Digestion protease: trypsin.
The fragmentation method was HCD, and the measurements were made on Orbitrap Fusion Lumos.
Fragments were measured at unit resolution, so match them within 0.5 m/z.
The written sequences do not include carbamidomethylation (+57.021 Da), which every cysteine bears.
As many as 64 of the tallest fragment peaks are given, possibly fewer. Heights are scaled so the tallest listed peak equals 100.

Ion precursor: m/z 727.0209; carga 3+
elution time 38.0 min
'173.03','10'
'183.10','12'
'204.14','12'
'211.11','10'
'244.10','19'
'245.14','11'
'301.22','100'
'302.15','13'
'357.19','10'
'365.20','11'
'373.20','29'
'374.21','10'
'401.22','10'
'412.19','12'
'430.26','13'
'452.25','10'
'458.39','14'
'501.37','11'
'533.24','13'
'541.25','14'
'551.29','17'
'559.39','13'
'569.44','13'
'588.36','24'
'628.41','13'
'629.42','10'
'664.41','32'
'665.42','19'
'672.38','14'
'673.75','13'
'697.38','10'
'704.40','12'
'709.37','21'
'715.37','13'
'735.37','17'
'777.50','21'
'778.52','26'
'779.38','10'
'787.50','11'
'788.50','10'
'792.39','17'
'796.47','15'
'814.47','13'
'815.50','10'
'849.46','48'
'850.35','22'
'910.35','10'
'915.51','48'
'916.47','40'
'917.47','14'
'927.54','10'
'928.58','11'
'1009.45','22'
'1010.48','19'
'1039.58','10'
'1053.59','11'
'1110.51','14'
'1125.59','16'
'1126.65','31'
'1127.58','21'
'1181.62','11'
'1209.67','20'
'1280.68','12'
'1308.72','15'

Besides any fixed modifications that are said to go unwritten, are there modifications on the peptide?
None.

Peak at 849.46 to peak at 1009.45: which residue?
Taking the difference yields 159.99, in agreement with cysteine (C) with carbamidomethylation, residue mass 160.03.

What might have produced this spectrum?
VGVPFQSVIDQCGGFSAEPGK
Estimated confidence: 0.99

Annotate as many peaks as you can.
mz,ion
204.14,y(2)
301.22,y(3)
412.19,y(4)-H2O
430.26,y(4)
501.37,y(5)
569.44,y(11)^2
588.36,y(6)
628.41,b(6)
697.38,b(7)-H2O
715.37,b(7)
735.37,y(7)
787.50,b(15)-H2O^2
792.39,y(8)
796.47,b(8)-H2O or b(15)^2
814.47,b(8)
849.46,y(9)
850.35,y(9) iso1
927.54,b(9)
1009.45,y(10)

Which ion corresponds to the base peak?
Identity of m/z 301.22: y(3) - the last 3 residues (PGK), charge 1+.

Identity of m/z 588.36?
The peak at m/z 588.36 is y(6): the last 6 residues (SAEPGK), charge 1+.

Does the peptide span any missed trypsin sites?
None present.

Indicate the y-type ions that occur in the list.
y2, y3, y4, y5, y6, y7, y8, y9, y10 and y11.